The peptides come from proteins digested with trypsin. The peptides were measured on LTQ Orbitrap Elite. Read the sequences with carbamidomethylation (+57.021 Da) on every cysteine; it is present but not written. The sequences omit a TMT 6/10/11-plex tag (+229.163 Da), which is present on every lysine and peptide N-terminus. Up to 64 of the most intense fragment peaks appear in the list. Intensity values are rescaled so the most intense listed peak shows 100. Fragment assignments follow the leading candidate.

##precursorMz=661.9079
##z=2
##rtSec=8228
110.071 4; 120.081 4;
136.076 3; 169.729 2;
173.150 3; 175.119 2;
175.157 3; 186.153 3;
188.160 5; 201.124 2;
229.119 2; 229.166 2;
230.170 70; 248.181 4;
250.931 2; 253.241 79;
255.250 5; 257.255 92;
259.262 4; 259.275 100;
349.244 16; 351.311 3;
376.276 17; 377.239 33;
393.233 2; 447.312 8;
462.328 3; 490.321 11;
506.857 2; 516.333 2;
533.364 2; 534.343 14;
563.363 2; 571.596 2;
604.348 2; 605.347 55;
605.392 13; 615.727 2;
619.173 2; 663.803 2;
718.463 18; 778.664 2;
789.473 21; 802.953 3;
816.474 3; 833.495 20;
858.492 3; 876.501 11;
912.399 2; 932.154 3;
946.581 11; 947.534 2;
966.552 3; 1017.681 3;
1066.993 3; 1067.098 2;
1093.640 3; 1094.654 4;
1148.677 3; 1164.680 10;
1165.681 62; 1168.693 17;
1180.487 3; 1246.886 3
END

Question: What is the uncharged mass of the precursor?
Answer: (m/z − 1.00728) × 2 = 1321.801 Da.

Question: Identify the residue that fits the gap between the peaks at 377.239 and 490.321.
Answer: Observed 113.082, residue mass 113.084, matched to leucine or isoleucine (L/I).

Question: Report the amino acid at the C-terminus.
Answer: The residue is lysine (K).

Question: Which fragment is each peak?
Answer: 376.28 -> y1 | 447.31 -> y2 | 534.34 -> y3 | 605.39 -> y4 | 718.46 -> y5 | 833.50 -> y6 | 946.58 -> y7 | 377.24 -> b1 | 490.32 -> b2 | 605.35 -> b3 | 789.47 -> b5 | 876.50 -> b6 | 947.53 -> b7 | 516.33 -> y3-H2O | 816.47 -> y6-NH3 | 858.49 -> b6-H2O | 349.24 -> a1 | 462.33 -> a2 | 120.08 -> immonium F | 230.17 -> tag ion

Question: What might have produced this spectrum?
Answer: FIDIASAK
Conf.: almost certain
Runners-up: none in contention

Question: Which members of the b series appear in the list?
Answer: b1, b2, b3, b5, b6 and b7.

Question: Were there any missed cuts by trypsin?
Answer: Zero.